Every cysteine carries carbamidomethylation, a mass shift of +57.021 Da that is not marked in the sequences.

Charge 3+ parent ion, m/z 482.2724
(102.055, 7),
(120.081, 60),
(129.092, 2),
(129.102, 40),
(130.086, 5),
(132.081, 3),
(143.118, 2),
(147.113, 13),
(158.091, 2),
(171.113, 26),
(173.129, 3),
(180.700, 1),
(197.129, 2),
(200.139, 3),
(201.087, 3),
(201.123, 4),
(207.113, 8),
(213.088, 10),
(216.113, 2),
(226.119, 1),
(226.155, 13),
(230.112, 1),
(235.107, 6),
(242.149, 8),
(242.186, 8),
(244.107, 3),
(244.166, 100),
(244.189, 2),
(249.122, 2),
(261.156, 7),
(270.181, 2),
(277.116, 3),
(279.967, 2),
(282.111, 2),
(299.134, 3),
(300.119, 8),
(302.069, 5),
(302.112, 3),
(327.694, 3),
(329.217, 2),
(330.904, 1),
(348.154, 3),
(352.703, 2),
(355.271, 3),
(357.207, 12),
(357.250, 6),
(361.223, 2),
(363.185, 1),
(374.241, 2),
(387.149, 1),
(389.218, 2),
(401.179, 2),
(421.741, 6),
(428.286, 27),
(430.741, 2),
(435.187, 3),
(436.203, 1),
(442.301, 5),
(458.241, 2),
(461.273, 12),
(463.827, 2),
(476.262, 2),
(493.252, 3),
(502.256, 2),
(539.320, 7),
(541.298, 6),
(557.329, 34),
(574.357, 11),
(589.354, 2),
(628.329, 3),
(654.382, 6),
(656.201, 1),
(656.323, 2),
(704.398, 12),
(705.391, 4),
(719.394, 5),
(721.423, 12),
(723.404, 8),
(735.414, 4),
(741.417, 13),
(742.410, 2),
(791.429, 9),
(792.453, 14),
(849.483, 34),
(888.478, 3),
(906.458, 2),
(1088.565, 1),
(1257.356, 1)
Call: IKLSPDSFEALPK, confident, 99%
Formula: C67H109N15O20
Precursor error: -1.4 ppm
Explained intensity: 67%
Bond coverage: 11 of 12
Source protein: Peptide ABC transporter permease (BSQ49_01070, A0A3S6QMB8)
Species: Liquorilactobacillus hordei
Observed mass: 1443.795 Da
Order not shown by the fragments: I1-K2
Peaks accounted for: y2 (244.166); immonium F (120.081); y1-H2O (129.102); y5 (557.329); y4 (428.286); y2-H2O (226.155); y1 (147.113); b7 (741.417); y6 (704.398); int PD (213.088); y7 (791.429); int SF-CO (207.113); b2 (242.186); int SPD (300.119); b7-H2O (723.404); y5-H2O (539.320); immonium E (102.055); b6 (654.382); y3 (357.250); int SF (235.107); b4 (442.301); y1-NH3 (130.086); int LS (201.123); b6 2+ (327.694); y9-H2O 2+ (493.252); int EA (201.087); b8 (888.478); b3 (355.271); int LS-CO (173.129); int FEA (348.154); int FE (277.116); int SFEA (435.187); int KLS (329.217); y6 2+ (352.703); b5 2+ (270.181); y9 2+ (502.256); int FE-CO (249.122); y8 (906.458); int SPD-H2O (282.111); int SPDS (387.149); b10 (1088.565)
Another precursor seems to contribute: IGAFLSLNK, charge 2, m/z 481.79; its peaks: b2 (171.113); b3 (242.149); y2 (261.156); y3 (374.241); b4 (389.218); y4 (461.273); y5 (574.357); y6 (721.423); y8 (849.483)

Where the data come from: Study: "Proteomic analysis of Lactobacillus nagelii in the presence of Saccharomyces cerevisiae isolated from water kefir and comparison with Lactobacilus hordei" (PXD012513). Conditions of this sample: organism: Liquorilactobacillus hordei; strain: TMW 1.1822; material: whole culture cells; treatment: none (single culture); time: 10 hour; medium: water kefir medium. Digestion protease: trypsin. MS2 spectra: HCD, acquired on Q Exactive HF.